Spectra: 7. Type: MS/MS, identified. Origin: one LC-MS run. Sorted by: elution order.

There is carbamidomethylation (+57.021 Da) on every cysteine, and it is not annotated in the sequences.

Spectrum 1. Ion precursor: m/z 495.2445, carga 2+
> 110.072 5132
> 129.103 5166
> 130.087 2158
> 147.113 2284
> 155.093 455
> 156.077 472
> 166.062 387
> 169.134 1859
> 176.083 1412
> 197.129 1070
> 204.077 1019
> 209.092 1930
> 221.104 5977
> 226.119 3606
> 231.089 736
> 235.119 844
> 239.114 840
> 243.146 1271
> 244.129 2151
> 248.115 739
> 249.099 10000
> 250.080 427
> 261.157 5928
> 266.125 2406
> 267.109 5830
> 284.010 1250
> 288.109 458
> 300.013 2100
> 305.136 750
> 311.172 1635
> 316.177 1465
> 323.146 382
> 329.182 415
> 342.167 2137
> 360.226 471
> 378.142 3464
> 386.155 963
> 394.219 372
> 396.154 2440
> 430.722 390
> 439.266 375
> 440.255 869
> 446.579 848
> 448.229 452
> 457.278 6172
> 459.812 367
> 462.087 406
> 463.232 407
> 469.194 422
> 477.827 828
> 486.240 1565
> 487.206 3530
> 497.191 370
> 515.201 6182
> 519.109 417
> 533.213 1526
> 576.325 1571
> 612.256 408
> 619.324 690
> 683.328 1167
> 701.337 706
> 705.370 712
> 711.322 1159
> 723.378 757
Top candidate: EHEHPVNK
Certainty: 0.99
Chemical formula: C42H64N14O14
Theoretical neutral mass: 988.4726 Da
Matched intensity: 64%
Protein match: Disabled homolog 2 (DAB2, P98082)
Annotation: 110.07 (imm H); 129.10 (y1-H2O); 130.09 (y1-NH3); 147.11 (y1); 169.13 (int PV-CO); 197.13 (int PV); 235.12 (int HP); 239.11 (a2); 243.15 (y2-H2O); 244.13 (y2-NH3); 249.10 (b2-H2O); 261.16 (y2); 267.11 (b2); 311.17 (int PVN); 360.23 (y3); 378.14 (b3-H2O); 396.15 (b3); 430.72 (y7++); 439.27 (y4-H2O); 440.26 (y4-NH3); 448.23 (int HPVN); 457.28 (y4); 463.23 (int EHPV); 486.24 (prec-H2O++); 515.20 (b4-H2O); 533.21 (b4); 612.26 (b5-H2O); 705.37 (y6-H2O); 711.32 (b6-H2O); 723.38 (y6)

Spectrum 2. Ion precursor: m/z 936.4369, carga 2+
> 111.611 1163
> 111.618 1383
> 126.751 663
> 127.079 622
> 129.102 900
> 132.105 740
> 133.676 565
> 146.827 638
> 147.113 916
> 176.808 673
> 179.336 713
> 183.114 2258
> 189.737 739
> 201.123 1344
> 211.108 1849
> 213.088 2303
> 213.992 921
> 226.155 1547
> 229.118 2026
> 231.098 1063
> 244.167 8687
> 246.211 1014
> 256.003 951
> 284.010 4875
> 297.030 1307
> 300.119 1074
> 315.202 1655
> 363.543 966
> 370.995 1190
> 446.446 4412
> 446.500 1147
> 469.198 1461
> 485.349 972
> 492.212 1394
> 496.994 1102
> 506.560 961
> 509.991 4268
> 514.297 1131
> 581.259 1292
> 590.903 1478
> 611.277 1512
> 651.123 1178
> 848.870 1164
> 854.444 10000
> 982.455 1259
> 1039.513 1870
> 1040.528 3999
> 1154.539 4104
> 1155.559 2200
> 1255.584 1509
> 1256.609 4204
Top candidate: EVETSATN[+0.9840]GQPDQQAAPK
Certainty: 0.99
Chemical formula: C76H122N22O33
Theoretical neutral mass: 1870.8545 Da
Matched intensity: 40%
Protein match: Disabled homolog 2 (DAB2, P98082)
Annotation: 129.10 (y1-H2O); 147.11 (y1); 201.12 (a2); 211.11 (b2-H2O); 226.16 (y2-H2O); 229.12 (b2); 244.17 (y2); 315.20 (y3); 514.30 (y5); 611.28 (int PDQQAA); 854.44 (y8); 1039.51 (y10); 1154.54 (y11); 1255.58 (y12)

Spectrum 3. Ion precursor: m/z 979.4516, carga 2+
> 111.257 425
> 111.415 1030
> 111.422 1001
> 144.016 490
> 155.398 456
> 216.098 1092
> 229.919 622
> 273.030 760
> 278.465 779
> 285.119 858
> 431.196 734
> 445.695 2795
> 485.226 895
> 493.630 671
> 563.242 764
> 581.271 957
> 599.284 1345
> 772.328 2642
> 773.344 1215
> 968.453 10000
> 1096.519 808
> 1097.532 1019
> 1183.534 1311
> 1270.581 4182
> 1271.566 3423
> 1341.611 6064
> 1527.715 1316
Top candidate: GSSQASVASSQPVSSEMYR
Certainty: 0.90
Chemical formula: C79H128N24O32S
Theoretical neutral mass: 1956.8847 Da
Matched intensity: 64%
Protein match: Disabled homolog 2 (DAB2, P98082)
Annotation: 216.10 (int SQ); 431.20 (b5); 599.28 (b7-H2O); 772.33 (y6); 968.45 (y8); 1096.52 (y9); 1097.53 (y9 M+1); 1183.53 (y10); 1270.58 (y11); 1341.61 (y12); 1527.72 (y14)

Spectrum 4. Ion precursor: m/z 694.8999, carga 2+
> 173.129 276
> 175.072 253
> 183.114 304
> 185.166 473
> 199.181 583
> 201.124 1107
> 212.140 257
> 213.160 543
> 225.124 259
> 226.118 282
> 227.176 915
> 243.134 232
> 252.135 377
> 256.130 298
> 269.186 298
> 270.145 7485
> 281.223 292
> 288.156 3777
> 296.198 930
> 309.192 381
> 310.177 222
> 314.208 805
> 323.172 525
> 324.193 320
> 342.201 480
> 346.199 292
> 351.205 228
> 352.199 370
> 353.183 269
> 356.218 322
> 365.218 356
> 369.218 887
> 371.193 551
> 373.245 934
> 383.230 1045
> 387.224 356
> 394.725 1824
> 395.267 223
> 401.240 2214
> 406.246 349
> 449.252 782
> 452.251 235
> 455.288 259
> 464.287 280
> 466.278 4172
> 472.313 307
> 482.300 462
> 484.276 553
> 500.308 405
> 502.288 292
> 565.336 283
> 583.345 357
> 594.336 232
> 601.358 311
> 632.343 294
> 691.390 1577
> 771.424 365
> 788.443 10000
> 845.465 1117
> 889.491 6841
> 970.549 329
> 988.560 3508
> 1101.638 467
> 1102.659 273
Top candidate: SSLLVTPPQPPPR
Certainty: 0.99
Chemical formula: C63H105N17O18
Theoretical neutral mass: 1387.7823 Da
Matched intensity: 83%
Protein match: Disabled homolog 2 (DAB2, P98082)
Annotation: 173.13 (int SL-CO); 175.07 (b2); 183.11 (int SL-H2O); 185.17 (int LV-CO); 199.18 (int LL-CO); 201.12 (int SL); 213.16 (int LV); 226.12 (int PQ); 227.18 (int LL); 270.15 (b3-H2O); 288.16 (b3); 296.20 (int SLL-H2O); 314.21 (int SLL); 323.17 (int PPQ); 346.20 (y6++); 352.20 (y3-NH3); 373.25 (a4); 383.23 (b4-H2O); 394.73 (y7++); 401.24 (b4); 449.25 (y4-NH3); 466.28 (y4); 472.31 (a5); 482.30 (b5-H2O); 500.31 (b5); 583.35 (b6-H2O); 594.34 (y5); 601.36 (b6); 691.39 (y6); 788.44 (y7); 889.49 (y8); 970.55 (y9-H2O); 988.56 (y9); 1101.64 (y10)

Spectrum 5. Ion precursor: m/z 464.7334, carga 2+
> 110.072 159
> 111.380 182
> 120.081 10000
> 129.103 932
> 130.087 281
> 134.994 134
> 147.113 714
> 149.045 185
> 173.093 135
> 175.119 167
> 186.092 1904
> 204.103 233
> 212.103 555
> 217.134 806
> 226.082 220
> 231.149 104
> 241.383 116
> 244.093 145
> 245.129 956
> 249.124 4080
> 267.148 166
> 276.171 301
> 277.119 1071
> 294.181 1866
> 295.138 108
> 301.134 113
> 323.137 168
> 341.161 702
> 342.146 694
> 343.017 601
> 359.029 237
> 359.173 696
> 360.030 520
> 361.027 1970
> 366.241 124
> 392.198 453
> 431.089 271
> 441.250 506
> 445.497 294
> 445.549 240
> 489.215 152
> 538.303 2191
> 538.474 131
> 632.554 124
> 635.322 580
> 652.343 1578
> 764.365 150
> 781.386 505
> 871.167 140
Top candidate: FENPFFK
Certainty: 0.99
Chemical formula: C47H61N9O11
Theoretical neutral mass: 927.4491 Da
Matched intensity: 74%
Protein match: Disabled homolog 2 (DAB2, P98082)
Annotation: 120.08 (imm F); 129.10 (y1-H2O); 130.09 (y1-NH3); 147.11 (y1); 212.10 (int NP); 217.13 (int PF-CO); 226.08 (int EN-H2O); 244.09 (int EN); 245.13 (int PF); 249.12 (a2); 276.17 (y2-H2O); 277.12 (b2); 294.18 (y2); 359.17 (int NPF); 392.20 (int PFF); 441.25 (y3); 538.30 (y4); 635.32 (y5-NH3); 652.34 (y5); 764.37 (y6-NH3); 781.39 (y6)

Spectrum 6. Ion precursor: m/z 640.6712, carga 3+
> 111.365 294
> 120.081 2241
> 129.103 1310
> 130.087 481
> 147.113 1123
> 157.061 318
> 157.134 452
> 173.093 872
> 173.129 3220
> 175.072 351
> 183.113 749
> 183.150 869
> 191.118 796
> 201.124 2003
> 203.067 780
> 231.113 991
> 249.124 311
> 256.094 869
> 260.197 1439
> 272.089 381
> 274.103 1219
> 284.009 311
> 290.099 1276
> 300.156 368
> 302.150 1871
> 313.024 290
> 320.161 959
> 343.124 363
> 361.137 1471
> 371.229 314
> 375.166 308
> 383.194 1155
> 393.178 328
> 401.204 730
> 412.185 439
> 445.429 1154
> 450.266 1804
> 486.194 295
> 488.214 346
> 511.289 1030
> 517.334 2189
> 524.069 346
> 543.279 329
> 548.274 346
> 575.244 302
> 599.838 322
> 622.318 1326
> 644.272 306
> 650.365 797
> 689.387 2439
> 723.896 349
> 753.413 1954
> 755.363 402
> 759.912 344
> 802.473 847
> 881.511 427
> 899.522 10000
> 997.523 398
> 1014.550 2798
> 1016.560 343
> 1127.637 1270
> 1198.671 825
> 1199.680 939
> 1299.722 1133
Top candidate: ISSDAFTALDPLGDKEIK
Certainty: 0.99
Chemical formula: C85H138N20O30
Theoretical neutral mass: 1918.9888 Da
Matched intensity: 82%
Protein match: Disabled homolog 2 (DAB2, P98082)
Annotation: 120.08 (imm F); 129.10 (y1-H2O); 130.09 (y1-NH3); 147.11 (y1); 157.06 (int SS-H2O); 173.09 (int TA); 173.13 (a2); 175.07 (int SS); 183.11 (b2-H2O); 201.12 (b2); 203.07 (int SD); 231.11 (int FT-H2O); 249.12 (int FT); 256.09 (int SDA-H2O); 260.20 (y2); 272.09 (int SSD-H2O); 274.10 (int SDA); 290.10 (int SSD); 300.16 (int ALD); 302.15 (int AFT-H2O); 320.16 (int AFT); 361.14 (int SSDA); 371.23 (y3-H2O); 383.19 (int DPLG); 401.20 (int TALD); 450.27 (y8++); 511.29 (int PLGDK); 517.33 (y4); 599.84 (y11++); 650.37 (y12++); 689.39 (y6); 723.90 (y13++); 802.47 (y7); 881.51 (y8-H2O); 899.52 (y8); 997.52 (y9-NH3); 1014.55 (y9); 1127.64 (y10); 1198.67 (y11); 1199.68 (y11 M+1); 1299.72 (y12)

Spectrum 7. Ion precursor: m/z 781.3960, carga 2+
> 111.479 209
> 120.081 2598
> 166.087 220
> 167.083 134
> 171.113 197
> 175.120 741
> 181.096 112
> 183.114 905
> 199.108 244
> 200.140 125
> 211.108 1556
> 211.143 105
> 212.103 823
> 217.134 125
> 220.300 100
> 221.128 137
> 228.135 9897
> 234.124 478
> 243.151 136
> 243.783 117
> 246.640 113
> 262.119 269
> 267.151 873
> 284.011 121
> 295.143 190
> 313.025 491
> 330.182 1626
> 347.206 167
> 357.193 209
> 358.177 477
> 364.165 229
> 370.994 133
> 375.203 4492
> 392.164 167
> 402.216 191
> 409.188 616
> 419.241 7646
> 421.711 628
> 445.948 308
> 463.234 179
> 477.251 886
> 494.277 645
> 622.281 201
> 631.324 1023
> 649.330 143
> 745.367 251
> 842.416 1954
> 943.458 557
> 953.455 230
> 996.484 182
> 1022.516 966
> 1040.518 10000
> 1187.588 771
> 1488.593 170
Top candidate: LNFFPTPNPDPFR
Certainty: 0.99
Chemical formula: C75H104N18O19
Theoretical neutral mass: 1560.7725 Da
Matched intensity: 86%
Protein match: Disabled homolog 2 (DAB2, P98082)
Annotation: 120.08 (imm F); 171.11 (int PT-CO); 175.12 (y1); 181.10 (int PT-H2O); 199.11 (int PT); 200.14 (a2); 211.11 (b2-NH3); 212.10 (int PN); 228.14 (b2); 234.12 (int NF-CO); 262.12 (int NF); 267.15 (int FF-CO); 295.14 (int FF); 347.21 (a3); 357.19 (b3-H2O); 358.18 (b3-NH3); 375.20 (b3); 402.22 (y3-NH3); 409.19 (int NFF); 419.24 (y3); 421.71 (y7++); 463.23 (y8-H2O++); 622.28 (int PTPNPD); 631.32 (y5); 745.37 (y6); 842.42 (y7); 943.46 (y8); 1022.52 (y9-H2O); 1040.52 (y9); 1187.59 (y10)

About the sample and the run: Derived from Homo sapiens. How were the ions fragmented? By HCD.